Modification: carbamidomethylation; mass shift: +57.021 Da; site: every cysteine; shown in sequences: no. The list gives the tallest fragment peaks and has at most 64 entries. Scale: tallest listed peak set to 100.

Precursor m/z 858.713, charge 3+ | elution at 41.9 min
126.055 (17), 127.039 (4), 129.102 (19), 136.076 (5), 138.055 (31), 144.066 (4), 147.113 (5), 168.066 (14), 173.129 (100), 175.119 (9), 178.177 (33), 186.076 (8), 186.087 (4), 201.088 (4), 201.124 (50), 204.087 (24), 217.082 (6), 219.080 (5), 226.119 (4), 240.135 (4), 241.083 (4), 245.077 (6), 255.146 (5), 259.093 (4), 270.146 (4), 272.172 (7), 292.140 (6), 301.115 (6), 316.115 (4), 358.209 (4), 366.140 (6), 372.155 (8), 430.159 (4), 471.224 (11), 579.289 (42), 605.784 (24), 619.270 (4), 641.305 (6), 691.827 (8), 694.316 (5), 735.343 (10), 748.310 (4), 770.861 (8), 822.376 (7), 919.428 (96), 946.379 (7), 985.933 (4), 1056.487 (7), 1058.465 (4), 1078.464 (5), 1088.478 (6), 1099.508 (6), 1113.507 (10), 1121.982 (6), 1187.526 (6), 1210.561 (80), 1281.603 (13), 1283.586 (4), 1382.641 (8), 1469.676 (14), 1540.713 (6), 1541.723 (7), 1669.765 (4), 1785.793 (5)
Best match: TVMSGENADEASTAPGHPQDGSYPR (confidence 99%)
Modifications: none; Molecular formula: C105H160N32O42S; Calculated mass: 2573.1089 Da; Intensity explained: 71%; Backbone bonds with an ion: 17 of 24; Taxon: Mus musculus; Residues whose order the peaks leave open: T1-V2, G5-D9, G21-Y23
Explained peaks: 173.129 a2 | 919.428 y8 | 1210.561 y11 | 201.124 b2 | 579.289 y5 | 605.784 y11++ | 1469.676 y14 | 1281.603 y12 | 735.343 y14++ | 1113.507 y10 | 175.119 y1 | 770.861 y15++ | 691.827 y13++ | 1382.641 y13 | 272.172 y2 | 1056.487 y9 | 822.376 y7 | 1541.723 y15 13C | 641.305 y12++ | 217.082 internal DE-CO | 1540.713 y15 | 1121.982 y22++ | 292.140 internal PGH | 301.115 internal GEN | 245.077 internal DE | 255.146 y2-NH3 | 694.316 y6 | 1078.464 y21++ | 219.080 internal MS | 136.076 immonium Y | 186.087 internal NA | 226.119 internal PQ | 1669.765 y16 | 316.115 internal ADE | 270.146 internal TAP | 430.159 internal ENAD | 201.088 internal EA

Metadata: Sample details: organism: Mus musculus; material: brain; treatment: hexosaminidase. Digested with trypsin. Note that the data were acquired on Orbitrap Fusion Lumos with HCD fragmentation.